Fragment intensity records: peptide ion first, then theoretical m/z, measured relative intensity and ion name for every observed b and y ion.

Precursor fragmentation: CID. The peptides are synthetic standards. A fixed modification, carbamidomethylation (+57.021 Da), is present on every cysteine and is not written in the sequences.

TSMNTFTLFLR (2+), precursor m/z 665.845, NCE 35
Masse 189.09, Int. 20 b2
Masse 288.20, Int. 250 y2
Masse 320.13, Int. 30 b3
Masse 398.74, Int. 10 y6²⁺
Masse 434.17, Int. 130 b4
Masse 435.27, Int. 829 y3
Masse 449.26, Int. 20 y7²⁺
Masse 506.28, Int. 20 y8²⁺
Masse 535.22, Int. 250 b5
Masse 548.36, Int. 420 y4
Masse 571.80, Int. 410 y9²⁺
Masse 615.32, Int. 130 y10²⁺
Masse 649.40, Int. 979 y5
Masse 682.29, Int. 100 b6
Masse 783.33, Int. 60 b7
Masse 796.47, Int. 999 y6
Masse 896.42, Int. 130 b8
Masse 897.52, Int. 639 y7
Masse 1011.56, Int. 659 y8
Masse 1043.49, Int. 80 b9
Masse 1142.60, Int. 320 y9
Masse 1156.57, Int. 70 b10
Masse 1229.63, Int. 20 y10

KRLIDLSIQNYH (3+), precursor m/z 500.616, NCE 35
Masse 156.08, Int. 195 y1
Masse 199.65, Int. 54 b3²⁺
Masse 256.19, Int. 33 b4²⁺
Masse 281.12, Int. 98 y4²⁺
Masse 285.20, Int. 43 b2
Masse 313.70, Int. 445 b5²⁺
Masse 319.14, Int. 119 y2
Masse 337.67, Int. 369 y5²⁺
Masse 370.24, Int. 358 b6²⁺
Masse 381.18, Int. 152 y6²⁺
Masse 398.29, Int. 65 b3
Masse 413.76, Int. 510 b7²⁺
Masse 433.18, Int. 402 y3
Masse 437.72, Int. 206 y7²⁺
Masse 470.30, Int. 586 b8²⁺
Masse 495.24, Int. 87 y8²⁺
Masse 511.37, Int. 185 b4
Masse 534.33, Int. 141 b9²⁺
Masse 551.78, Int. 33 y9²⁺
Masse 561.24, Int. 999 y4
Masse 591.35, Int. 174 b10²⁺
Masse 608.32, Int. 119 y10²⁺
Masse 626.40, Int. 478 b5
Masse 672.89, Int. 597 b11²⁺
Masse 674.33, Int. 836 y5
Masse 686.37, Int. 54 y11²⁺
Masse 739.48, Int. 380 b6
Masse 761.36, Int. 510 y6
Masse 826.51, Int. 271 b7
Masse 874.44, Int. 185 y7
Masse 939.60, Int. 54 b8
Masse 989.47, Int. 11 y8

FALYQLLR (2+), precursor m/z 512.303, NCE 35
Masse 175.12, Int. 120 y1
Masse 219.11, Int. 430 b2
Masse 288.20, Int. 210 y2
Masse 332.20, Int. 220 b3
Masse 346.71, Int. 20 y5²⁺
Masse 401.29, Int. 210 y3
Masse 403.25, Int. 400 y6²⁺
Masse 438.77, Int. 60 y7²⁺
Masse 495.26, Int. 260 b4
Masse 529.35, Int. 400 y4
Masse 623.32, Int. 110 b5
Masse 692.41, Int. 839 y5
Masse 736.40, Int. 120 b6
Masse 805.49, Int. 999 y6
Masse 849.49, Int. 170 b7
Masse 876.53, Int. 100 y7

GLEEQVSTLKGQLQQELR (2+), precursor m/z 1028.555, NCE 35
Masse 288.20, Int. 17 y2
Masse 417.25, Int. 34 y3
Masse 429.20, Int. 52 b4
Masse 543.30, Int. 34 b10²⁺
Masse 545.30, Int. 103 y4
Masse 550.31, Int. 34 y9²⁺
Masse 557.26, Int. 86 b5
Masse 571.81, Int. 17 b11²⁺
Masse 606.86, Int. 34 y10²⁺
Masse 635.84, Int. 52 b12²⁺
Masse 656.33, Int. 103 b6
Masse 657.38, Int. 52 y11²⁺
Masse 673.36, Int. 121 y5
Masse 692.38, Int. 34 b13²⁺
Masse 700.90, Int. 86 y12²⁺
Masse 743.36, Int. 103 b7
Masse 750.43, Int. 138 y13²⁺
Masse 756.41, Int. 52 b14²⁺
Masse 786.45, Int. 224 y6
Masse 814.46, Int. 138 y14²⁺
Masse 820.44, Int. 52 b15²⁺
Masse 844.40, Int. 103 b8
Masse 878.98, Int. 121 y15²⁺
Masse 884.96, Int. 86 b16²⁺
Masse 914.51, Int. 293 y7
Masse 941.50, Int. 34 b17²⁺
Masse 943.50, Int. 207 y16²⁺
Masse 957.49, Int. 190 b9
Masse 971.53, Int. 999 y8
Masse 1085.58, Int. 34 b10
Masse 1099.62, Int. 500 y9
Masse 1142.61, Int. 86 b11
Masse 1212.71, Int. 276 y10
Masse 1270.66, Int. 86 b12
Masse 1313.75, Int. 224 y11
Masse 1383.75, Int. 103 b13
Masse 1400.79, Int. 448 y12
Masse 1499.85, Int. 86 y13
Masse 1511.81, Int. 52 b14
Masse 1627.91, Int. 17 y14
Masse 1639.86, Int. 17 b15
Masse 1756.96, Int. 34 y15
Masse 1768.91, Int. 34 b16
Masse 1881.99, Int. 103 b17

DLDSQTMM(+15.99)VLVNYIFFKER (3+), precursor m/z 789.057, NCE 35
Masse 229.12, Int. 30 b2
Masse 344.15, Int. 80 b3
Masse 431.18, Int. 40 b4
Masse 432.26, Int. 30 y3
Masse 559.24, Int. 60 b5
Masse 579.32, Int. 10 y4
Masse 608.33, Int. 30 y9²⁺
Masse 660.28, Int. 40 b6
Masse 664.87, Int. 80 y10²⁺
Masse 714.41, Int. 170 y11²⁺
Masse 726.39, Int. 30 y5
Masse 839.48, Int. 10 y6
Masse 853.44, Int. 170 y13²⁺
Masse 903.97, Int. 500 y14²⁺
Masse 938.36, Int. 10 b8
Masse 968.00, Int. 210 y15²⁺
Masse 1002.54, Int. 80 y7
Masse 1011.51, Int. 599 y16²⁺
Masse 1037.43, Int. 60 b9
Masse 1069.03, Int. 999 y17²⁺
Masse 1116.58, Int. 20 y8
Masse 1249.58, Int. 10 b11

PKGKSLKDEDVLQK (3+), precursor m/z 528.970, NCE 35
Masse 226.15, Int. 80 b2
Masse 275.17, Int. 20 y2
Masse 283.18, Int. 20 b3
Masse 370.24, Int. 160 b7²⁺
Masse 388.26, Int. 90 y3
Masse 411.27, Int. 50 b4
Masse 423.71, Int. 20 y7²⁺
Masse 427.76, Int. 110 b8²⁺
Masse 487.32, Int. 210 y4
Masse 492.28, Int. 60 b9²⁺
Masse 498.30, Int. 70 b5
Masse 544.30, Int. 20 y9²⁺
Masse 549.79, Int. 110 b10²⁺
Masse 587.82, Int. 60 y10²⁺
Masse 599.33, Int. 110 b11²⁺
Masse 602.35, Int. 90 y5
Masse 611.39, Int. 70 b6
Masse 651.87, Int. 30 y11²⁺
Masse 655.87, Int. 200 b12²⁺
Masse 680.38, Int. 999 y12²⁺
Masse 719.90, Int. 140 b13²⁺
Masse 731.39, Int. 80 y6
Masse 739.48, Int. 40 b7
Masse 744.43, Int. 420 y13²⁺
Masse 846.42, Int. 160 y7
Masse 974.52, Int. 10 y8

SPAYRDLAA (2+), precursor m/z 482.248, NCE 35
Masse 161.09, Int. 50 y2
Masse 185.09, Int. 70 b2
Masse 256.13, Int. 60 b3
Masse 345.66, Int. 30 b6²⁺
Masse 390.21, Int. 80 y7²⁺
Masse 402.21, Int. 140 b7²⁺
Masse 419.19, Int. 30 b4
Masse 437.72, Int. 999 b8²⁺
Masse 438.73, Int. 240 y8²⁺
Masse 545.30, Int. 70 y5
Masse 575.29, Int. 50 b5
Masse 690.32, Int. 50 b6
Masse 708.37, Int. 140 y6
Masse 779.40, Int. 190 y7
Masse 803.40, Int. 200 b7
Masse 874.44, Int. 60 b8